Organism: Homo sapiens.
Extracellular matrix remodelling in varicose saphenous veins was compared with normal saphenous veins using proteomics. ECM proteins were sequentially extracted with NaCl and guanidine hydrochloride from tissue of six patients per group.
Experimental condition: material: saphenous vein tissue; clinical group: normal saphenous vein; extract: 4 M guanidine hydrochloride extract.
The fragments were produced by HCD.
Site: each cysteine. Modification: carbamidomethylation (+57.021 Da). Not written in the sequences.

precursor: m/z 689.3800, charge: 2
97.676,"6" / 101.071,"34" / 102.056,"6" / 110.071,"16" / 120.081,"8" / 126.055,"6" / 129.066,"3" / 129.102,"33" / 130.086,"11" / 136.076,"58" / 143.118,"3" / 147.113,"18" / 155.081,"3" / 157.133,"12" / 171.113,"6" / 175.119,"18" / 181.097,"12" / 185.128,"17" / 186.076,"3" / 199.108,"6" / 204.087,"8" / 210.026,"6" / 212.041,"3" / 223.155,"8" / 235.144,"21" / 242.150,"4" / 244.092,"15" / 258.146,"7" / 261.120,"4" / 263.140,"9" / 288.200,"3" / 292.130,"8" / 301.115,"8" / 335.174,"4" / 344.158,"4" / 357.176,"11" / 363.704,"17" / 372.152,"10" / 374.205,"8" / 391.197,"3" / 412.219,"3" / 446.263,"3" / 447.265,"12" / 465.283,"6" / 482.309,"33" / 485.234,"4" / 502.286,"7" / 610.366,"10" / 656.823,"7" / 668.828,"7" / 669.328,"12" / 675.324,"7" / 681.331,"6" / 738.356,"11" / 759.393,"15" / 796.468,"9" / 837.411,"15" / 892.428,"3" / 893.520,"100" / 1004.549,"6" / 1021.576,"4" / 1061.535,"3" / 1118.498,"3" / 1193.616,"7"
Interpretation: LAGDQPSVQPPLR
Confidence: high, 99%
Chemical formula: C60H100N18O19 | Error: +3.1 ppm | Explained intensity: 45% | Backbone bonds with an ion: 9 of 12 | Observed mass: 1376.745 Da | Order not fixed by the main ion series: L1-A2, S7-V8
Peak annotations: 893.520 = y8, 101.071 = immonium Q, 482.309 = y4, 175.119 = y1, 185.128 = b2, 244.092 = int(AGD), 447.265 = y8(2+), 157.133 = a2, 357.176 = b4, 372.152 = int(AGDQ), 610.366 = y5, 796.468 = y7, 301.115 = int(GDQ), 502.286 = y9-H2O(2+), 1193.616 = y11, 1004.549 = y9-NH3, 465.283 = y4-NH3, 242.150 = b3, 1021.576 = y9, 485.234 = b5, 412.219 = int(QPSV), 288.200 = y2